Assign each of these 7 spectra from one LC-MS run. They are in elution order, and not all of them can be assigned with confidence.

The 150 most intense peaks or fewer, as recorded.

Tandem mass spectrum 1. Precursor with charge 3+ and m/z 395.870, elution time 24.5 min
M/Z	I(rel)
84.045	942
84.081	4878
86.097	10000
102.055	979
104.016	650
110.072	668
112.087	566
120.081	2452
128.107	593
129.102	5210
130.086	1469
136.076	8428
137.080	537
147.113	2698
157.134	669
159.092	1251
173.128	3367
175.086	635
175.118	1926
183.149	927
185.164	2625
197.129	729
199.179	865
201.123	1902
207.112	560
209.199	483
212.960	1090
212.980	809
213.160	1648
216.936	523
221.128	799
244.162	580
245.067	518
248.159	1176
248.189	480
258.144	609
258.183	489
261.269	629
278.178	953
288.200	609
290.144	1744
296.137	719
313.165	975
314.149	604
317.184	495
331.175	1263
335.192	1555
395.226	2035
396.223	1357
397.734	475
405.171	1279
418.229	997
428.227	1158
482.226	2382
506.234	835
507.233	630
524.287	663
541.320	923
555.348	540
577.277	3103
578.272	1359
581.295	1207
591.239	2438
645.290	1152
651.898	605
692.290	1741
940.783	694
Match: KW[Oxidation]PLYM[Oxidation]STK
Probability: 0.75
Peak labels:
84.08 → imm. K-NH3
86.10 → imm. L/I
129.10 → y1-H2O
130.09 → y1-NH3
136.08 → imm. Y
137.08 → imm. Y M+1
147.11 → y1
159.09 → y3-H2O 2+
248.16 → y2
313.17 → b2-H2O
314.15 → b2-NH3
317.18 → y3-H2O
331.18 → b2
335.19 → y3
418.23 → y4-CH4SO
428.23 → b3
482.23 → y4
524.29 → b4-NH3
581.30 → y5-CH4SO
645.29 → y5

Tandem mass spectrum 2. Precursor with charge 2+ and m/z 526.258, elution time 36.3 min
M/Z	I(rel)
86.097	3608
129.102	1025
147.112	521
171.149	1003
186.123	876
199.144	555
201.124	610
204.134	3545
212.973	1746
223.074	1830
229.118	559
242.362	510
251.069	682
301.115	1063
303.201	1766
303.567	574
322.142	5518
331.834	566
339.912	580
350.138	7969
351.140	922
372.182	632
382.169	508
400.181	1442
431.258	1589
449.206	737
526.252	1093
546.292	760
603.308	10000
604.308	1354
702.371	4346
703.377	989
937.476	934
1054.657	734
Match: C[Trioxidation]VVVGDGAVGK
Probability: 0.85
Bond coverage: 8 of 10 | Stretches of unproven order: C1-V2, G7-A8
Peak labels:
129.10 → y1-H2O
147.11 → y1
171.15 → int VV-CO
186.12 → y2-H2O
199.14 → int VV
204.13 → y2
223.07 → a2
251.07 → b2
301.12 → int GDGA
303.20 → y3
322.14 → a3
350.14 → b3
351.14 → b3 M+1
431.26 → y5
449.21 → b4
546.29 → y6
603.31 → y7
604.31 → y7 M+1
702.37 → y8
703.38 → y8 M+1

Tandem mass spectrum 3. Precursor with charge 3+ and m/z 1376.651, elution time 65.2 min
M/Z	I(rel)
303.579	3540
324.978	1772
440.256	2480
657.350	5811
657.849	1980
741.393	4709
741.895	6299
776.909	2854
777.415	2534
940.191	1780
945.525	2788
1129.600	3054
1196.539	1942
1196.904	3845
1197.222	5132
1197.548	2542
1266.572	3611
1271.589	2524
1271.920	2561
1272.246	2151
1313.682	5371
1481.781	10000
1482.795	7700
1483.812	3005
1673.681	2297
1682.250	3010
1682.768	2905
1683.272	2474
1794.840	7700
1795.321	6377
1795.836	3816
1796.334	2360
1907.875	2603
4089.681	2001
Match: ALEPQPQGFDNQAFLNDSDDAN[Deamidated]WAPAPSPSPSHALPAPR as its M+1 isotope
Probability: 0.20
Alternatives: ALEPQPQGFDN[Deamidated]QAFLNDSDDANWAPAPSPSPSHALPAPR as its M+1 isotope, probability 0.15; ALEPQPQGFDNQAFLN[Deamidated]DSDDANWAPAPSPSPSHALPAPR as its M+1 isotope, probability 0.15; ALEPQPQGFDNQAFLNDSDDANWAPAPSPSPSHALPAPR as its M+2 isotope, probability 0.05
The 1 Da shift has two readings: isotope or deamidation.
Peak labels, assuming the first:
440.26 → y4
657.35 → y13 2+
657.85 → y13 2+ M+1
741.39 → y15 2+
741.90 → y15 2+ M+1
776.91 → y16 2+
777.42 → y16 2+ M+1
945.53 → y9
1129.60 → y11
1271.92 → y36 3+
1272.25 → y36 3+ M+1
1313.68 → y13
1481.78 → y15
1482.80 → y15 M+1
1682.25 → y32 2+
1794.84 → y34 2+

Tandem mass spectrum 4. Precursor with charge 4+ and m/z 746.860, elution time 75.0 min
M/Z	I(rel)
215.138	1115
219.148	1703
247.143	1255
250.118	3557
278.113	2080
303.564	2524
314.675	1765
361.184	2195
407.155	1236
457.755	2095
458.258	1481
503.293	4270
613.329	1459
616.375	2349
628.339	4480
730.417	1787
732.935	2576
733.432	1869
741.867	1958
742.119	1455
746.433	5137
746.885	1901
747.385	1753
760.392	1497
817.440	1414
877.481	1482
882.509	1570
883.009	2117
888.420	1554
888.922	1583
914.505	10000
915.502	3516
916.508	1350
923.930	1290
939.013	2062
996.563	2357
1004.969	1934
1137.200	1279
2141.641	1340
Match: NYEFM[Oxidation]WNPHLGYILTC[Propionamide]PSNLGTGLR as its M+1 isotope
Probability: 0.65
Alternatives: NYEFMW[Oxidation]NPHLGYILTC[Propionamide]PSNLGTGLR as its M+1 isotope, probability 0.15; NYEFM[Oxidation]WN[Deamidated]PHLGYILTC[Propionamide]PSNLGTGLR, probability 0.05
Source protein: Creatine kinase B-type (CKB, Q5EA61)
Peak labels, assuming the first:
215.14 → int LT
250.12 → a2
278.11 → b2
407.16 → b3
457.76 → y9 2+
458.26 → y9 2+ M+1
503.29 → y5
616.38 → y6
730.42 → y7
817.44 → y8
914.51 → y9
915.50 → y9 M+1
916.51 → y9 M+2

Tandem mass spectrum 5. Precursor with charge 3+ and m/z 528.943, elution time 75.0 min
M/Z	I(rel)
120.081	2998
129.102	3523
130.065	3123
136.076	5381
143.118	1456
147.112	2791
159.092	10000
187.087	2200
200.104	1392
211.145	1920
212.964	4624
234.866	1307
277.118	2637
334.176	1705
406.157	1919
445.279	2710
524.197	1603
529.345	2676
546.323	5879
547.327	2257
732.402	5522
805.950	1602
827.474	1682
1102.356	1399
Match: LGYFEELWTAQVK as its M+1 isotope
Probability: 0.90
Bond coverage: 5 of 12 | Stretches of unproven order: L1-Y3, F4-L7, A10-V12
Peak labels:
120.08 → imm. F
129.10 → y1-H2O
136.08 → imm. Y
143.12 → a2
147.11 → y1
159.09 → imm. W
200.10 → int AQ
277.12 → int FE
334.18 → b3
406.16 → int FEE
445.28 → y4
546.32 → y5
547.33 → y5 M+1
732.40 → y6
827.47 → y7-H2O

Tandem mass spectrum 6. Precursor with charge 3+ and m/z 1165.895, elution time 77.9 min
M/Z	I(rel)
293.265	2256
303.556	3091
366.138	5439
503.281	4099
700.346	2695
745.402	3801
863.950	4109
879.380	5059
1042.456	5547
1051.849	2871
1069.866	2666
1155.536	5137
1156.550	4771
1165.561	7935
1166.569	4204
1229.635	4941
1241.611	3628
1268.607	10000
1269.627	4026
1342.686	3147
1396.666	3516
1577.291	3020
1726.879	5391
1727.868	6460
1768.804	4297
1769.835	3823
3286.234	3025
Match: YIDRDSEYLLQENEPDATLDQQLLEDLQK as its M+1 isotope
Probability: 0.85
Bond coverage: 9 of 28 | Source protein: ATP-dependent DNA/RNA helicase DHX36 (DHX36, Q05B79) | Stretches of unproven order: Y1-E7, E12-E14, P15-L19, D20-L23, L24-E25, D26-K29
Peak labels:
503.28 → y4
745.40 → y6
863.95 → y15 2+
879.38 → b7
1042.46 → b8
1155.54 → b9
1165.56 → prec 3+
1229.64 → y10
1268.61 → b10
1396.67 → b11
1726.88 → y15
1727.87 → y15 M+1
1768.80 → b14

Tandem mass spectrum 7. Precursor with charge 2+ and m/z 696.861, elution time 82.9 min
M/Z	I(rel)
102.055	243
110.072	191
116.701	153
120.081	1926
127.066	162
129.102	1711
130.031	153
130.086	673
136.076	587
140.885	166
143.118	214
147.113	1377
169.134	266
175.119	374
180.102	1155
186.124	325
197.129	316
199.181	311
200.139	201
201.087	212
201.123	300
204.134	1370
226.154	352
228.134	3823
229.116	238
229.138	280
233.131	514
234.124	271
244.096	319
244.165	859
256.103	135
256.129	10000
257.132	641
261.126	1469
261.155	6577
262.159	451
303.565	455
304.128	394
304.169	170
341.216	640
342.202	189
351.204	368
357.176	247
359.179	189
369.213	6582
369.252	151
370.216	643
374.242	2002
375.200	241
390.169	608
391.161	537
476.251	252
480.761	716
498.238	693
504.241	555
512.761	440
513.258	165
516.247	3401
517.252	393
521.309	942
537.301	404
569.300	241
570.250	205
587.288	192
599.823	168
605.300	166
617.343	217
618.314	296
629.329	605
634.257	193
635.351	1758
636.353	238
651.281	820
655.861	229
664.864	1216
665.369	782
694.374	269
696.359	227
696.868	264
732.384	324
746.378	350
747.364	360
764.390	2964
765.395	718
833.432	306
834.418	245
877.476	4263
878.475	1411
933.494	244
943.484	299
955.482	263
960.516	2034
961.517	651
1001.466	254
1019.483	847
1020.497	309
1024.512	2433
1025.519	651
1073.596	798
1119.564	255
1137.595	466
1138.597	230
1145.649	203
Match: [Formyl]-GGLLM[Oxidation]LENFIGGK
Probability: 0.85
Bond coverage: 10 of 12 | Source protein: 2-aminomuconic semialdehyde dehydrogenase (ALDH8A1, Q0P5F9) | Stretches of unproven order: G1-L3
Peak labels:
102.06 → imm. E
120.08 → imm. F
129.10 → y1-H2O
130.09 → y1-NH3
147.11 → y1
186.12 → y2-H2O
204.13 → y2
228.13 → a3
229.14 → a3 M+1
233.13 → int LM[Oxidation]-CO
256.13 → b3
257.13 → b3 M+1
261.13 → int LM[Oxidation]
261.16 → y3
262.16 → y3 M+1
341.22 → a4
351.20 → b4-H2O
357.18 → int LEN
369.21 → b4
370.22 → b4 M+1
374.24 → y4
375.20 → int NFI
390.17 → int M[Oxidation]LE
391.16 → int ENF
480.76 → y9-CH4SO 2+
498.24 → b5-H2O
504.24 → int LENF
512.76 → y9 2+
513.26 → y9 2+ M+1
516.25 → b5
517.25 → b5 M+1
521.31 → y5
537.30 → y10-CH4SO 2+
569.30 → y10 2+
629.33 → b6
635.35 → y6
636.35 → y6 M+1
664.86 → prec-CH4SO 2+
665.37 → prec-CH4SO 2+ M+1
694.37 → b7-CH4SO
746.38 → y7-H2O
747.36 → y7-NH3
764.39 → y7
765.40 → y7 M+1
877.48 → y8
878.48 → y8 M+1
955.48 → b9-CH4SO
960.52 → y9-CH4SO
961.52 → y9-CH4SO M+1
1001.47 → b9-H2O
1019.48 → b9
1024.51 → y9
1025.52 → y9 M+1
1073.60 → y10-CH4SO
1137.60 → y10
1138.60 → y10 M+1

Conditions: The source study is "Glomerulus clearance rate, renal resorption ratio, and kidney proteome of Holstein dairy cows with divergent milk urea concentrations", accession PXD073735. The origin of the sample is Bos taurus. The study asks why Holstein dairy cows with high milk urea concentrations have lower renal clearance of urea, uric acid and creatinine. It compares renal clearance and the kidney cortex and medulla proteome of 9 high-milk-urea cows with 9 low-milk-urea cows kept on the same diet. Sample details: strain: German Holstein; material: kidney cortex and medulla; medium: total mixed ration, 15% crude protein. The digesting enzyme was trypsin. MS/MS acquired on Q Exactive HF.